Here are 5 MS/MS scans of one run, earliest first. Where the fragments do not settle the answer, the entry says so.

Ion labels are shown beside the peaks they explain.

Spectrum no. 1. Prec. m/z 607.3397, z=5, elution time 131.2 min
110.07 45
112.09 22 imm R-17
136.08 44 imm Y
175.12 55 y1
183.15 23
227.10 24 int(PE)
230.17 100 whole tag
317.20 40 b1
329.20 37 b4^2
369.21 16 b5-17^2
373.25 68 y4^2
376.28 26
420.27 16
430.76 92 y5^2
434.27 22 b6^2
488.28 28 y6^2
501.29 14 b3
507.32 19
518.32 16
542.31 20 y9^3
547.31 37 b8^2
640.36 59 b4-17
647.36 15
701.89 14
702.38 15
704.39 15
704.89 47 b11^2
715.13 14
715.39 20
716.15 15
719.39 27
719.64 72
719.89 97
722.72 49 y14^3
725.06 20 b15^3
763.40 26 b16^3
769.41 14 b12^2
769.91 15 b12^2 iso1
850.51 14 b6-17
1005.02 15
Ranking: {"(tmt)-SPSRPLPEVTDEYK(tmt)N(deam)DVK(tmt)NR": "low, 50%", "(tmt)-SPSRPLPEVTDEYK(tmt)NDVK(tmt)N(deam)R": "low, 40%"}
Localization is not certain.
Protein: Lupus La protein homolog (Ssb, P32067)
Neutral mass: 3031.662 Da

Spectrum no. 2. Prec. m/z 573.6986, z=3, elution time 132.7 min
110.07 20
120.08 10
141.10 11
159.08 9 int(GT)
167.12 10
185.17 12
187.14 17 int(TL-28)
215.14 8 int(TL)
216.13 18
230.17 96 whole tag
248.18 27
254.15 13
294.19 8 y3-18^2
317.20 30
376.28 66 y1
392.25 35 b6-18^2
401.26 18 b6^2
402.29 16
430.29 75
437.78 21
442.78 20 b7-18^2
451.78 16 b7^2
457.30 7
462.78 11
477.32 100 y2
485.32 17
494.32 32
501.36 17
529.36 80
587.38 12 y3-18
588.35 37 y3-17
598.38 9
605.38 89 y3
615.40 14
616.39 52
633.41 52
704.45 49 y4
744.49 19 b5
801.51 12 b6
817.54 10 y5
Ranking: {"SLVSK(tmt)GTLVQTK(tmt)": "very high, 99%"}
Modifications: a TMT 6/10/11-plex tag on K5 and a TMT 6/10/11-plex tag on K12
Formula: C71[13C]8H141N17[15N]2O22
Bond coverage: 7 of 11
Neutral mass: 1718.074 Da

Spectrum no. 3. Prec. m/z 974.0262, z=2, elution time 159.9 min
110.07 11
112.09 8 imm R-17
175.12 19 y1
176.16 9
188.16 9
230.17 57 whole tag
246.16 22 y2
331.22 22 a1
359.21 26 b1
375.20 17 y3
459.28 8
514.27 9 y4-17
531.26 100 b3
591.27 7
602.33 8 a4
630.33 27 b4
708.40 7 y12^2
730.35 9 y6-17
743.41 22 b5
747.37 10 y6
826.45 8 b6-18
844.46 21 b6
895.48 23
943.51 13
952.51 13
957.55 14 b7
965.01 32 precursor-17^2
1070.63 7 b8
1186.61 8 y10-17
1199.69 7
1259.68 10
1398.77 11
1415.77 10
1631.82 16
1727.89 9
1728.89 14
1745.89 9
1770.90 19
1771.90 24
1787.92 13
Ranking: {"(tmt)-EGDVLTLLESEREAR selected as M+1": "very high, 99%"}
Modifications: a TMT 6/10/11-plex tag on the N-terminus
Formula: C79[13C]4H141N22[15N]O30
Bond coverage: 11 of 14
Protein: Small ribosomal subunit protein eS28 (Rps28, P62858)
Neutral mass: 1946.038 Da (M+1 peak)

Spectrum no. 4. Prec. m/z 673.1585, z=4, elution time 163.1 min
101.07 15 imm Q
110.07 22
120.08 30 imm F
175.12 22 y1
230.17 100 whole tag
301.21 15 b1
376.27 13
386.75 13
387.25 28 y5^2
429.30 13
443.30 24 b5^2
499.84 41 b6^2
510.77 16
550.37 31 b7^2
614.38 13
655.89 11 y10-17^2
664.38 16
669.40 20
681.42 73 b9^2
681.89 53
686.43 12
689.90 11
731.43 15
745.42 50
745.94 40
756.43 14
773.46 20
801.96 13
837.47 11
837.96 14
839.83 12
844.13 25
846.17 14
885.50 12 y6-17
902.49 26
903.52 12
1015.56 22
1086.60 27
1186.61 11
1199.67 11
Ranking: {"(tmt)-AGGK(tmt)ILTFDQLALESPK(tmt)GR selected as M+1": "high, 85%"}
Modifications: a TMT 6/10/11-plex tag on the N-terminus, a TMT 6/10/11-plex tag on K4 and a TMT 6/10/11-plex tag on K17
Formula: C113[13C]12H209N28[15N]3O33
Bond coverage: 7 of 18
Protein: Large ribosomal subunit protein eL18 (Rpl18, P35980)
Neutral mass: 2688.605 Da (M+1 peak)

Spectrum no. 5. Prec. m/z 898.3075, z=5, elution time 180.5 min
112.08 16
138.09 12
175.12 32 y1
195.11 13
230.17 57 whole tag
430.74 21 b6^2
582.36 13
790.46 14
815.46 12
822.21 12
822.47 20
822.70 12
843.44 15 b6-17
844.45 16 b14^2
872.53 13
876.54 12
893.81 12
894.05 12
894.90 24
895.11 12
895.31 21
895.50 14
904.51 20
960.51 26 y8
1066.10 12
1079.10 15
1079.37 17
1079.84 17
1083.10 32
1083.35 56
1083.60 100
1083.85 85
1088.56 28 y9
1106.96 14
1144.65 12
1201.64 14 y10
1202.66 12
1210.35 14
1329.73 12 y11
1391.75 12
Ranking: {"(tmt)-AC(cam)GVSRPVIAC(cam)SVTIK(tmt)EGSQLK(tmt)QQIQSIQQSIER selected as M+1": "low, 60%"}
Neutral mass: 4486.501 Da (M+1 peak)

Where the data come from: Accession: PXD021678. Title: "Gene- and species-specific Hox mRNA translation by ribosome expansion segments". Source species: Mus musculus. Experimental condition: strain: C3H/10T1/2; material: cell lysate; extract: 4xS1m aptamer RNA pulldown, RNase A eluate. Proteolysis was carried out with trypsin. The fragmentation method was HCD, and the measurements were made on LTQ Orbitrap Elite.